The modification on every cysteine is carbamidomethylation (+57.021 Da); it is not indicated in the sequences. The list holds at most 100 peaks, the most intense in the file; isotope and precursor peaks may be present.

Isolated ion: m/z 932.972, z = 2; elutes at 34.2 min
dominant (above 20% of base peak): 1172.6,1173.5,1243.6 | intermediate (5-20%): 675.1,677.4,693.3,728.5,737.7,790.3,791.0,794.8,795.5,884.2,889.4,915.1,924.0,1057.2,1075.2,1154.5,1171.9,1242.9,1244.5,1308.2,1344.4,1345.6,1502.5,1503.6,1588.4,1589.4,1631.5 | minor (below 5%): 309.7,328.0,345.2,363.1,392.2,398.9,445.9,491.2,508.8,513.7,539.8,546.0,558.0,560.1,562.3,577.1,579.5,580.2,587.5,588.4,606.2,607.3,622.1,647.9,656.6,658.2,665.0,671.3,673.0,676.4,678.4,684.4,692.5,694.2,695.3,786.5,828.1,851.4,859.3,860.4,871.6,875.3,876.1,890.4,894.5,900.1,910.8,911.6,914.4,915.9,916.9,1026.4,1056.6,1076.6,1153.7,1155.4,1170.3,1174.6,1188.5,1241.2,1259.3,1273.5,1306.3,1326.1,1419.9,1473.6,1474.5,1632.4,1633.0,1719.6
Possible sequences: {"YIDETAPWVLAKDESK": "99%"}
Modifications: none
Formula: C85H129N19O28
Explained intensity: 60%
Bond coverage: 10 of 15
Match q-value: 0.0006
From protein: Methionine--tRNA ligase (metG, A0A2T5IPC9)
Residues: 436-451
Precursor neutral mass: 1863.929 Da
Stretches of unproven order: Y1-I2, P7-W8, V9-L10, K12-D13, S15-K16
Identified fragments:
363.1,y3
606.2,y5
677.4,y6
889.4,y8
1172.6,y10
1243.6,y11
1344.4,y12
737.7,y13²⁺
1588.4,y14
794.8,y14²⁺
392.2,b3
622.1,b5
693.3,b6
1188.5,b10
1502.5,b13
1631.5,b14
1154.5,y10-H2O
675.1,b6-H2O
790.3,b7 or y7
924.0,prec-H2O²⁺
678.4,y6+i
694.2,b6+i
890.4,y8+i
1173.5,y10+i
1244.5,y11+i
1345.6,y12+i
1503.6,b13+i
1589.4,y14+i
1632.4,b14+i

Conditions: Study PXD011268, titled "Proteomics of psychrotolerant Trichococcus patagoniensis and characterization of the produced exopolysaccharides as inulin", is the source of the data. This one is from Trichococcus patagoniensis. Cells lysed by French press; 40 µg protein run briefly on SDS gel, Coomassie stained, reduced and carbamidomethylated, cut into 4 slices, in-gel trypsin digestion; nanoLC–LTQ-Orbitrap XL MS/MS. Sample details: strain: DSM 18806T; material: cells; treatment: growth at 30 °C; extract: French press lysate, in-gel tryptic digest; fraction: gel slice a. Protease for the digest: trypsin. Method used for fragmentation: CID. Fragment masses are of low resolution, good to about 0.5 m/z.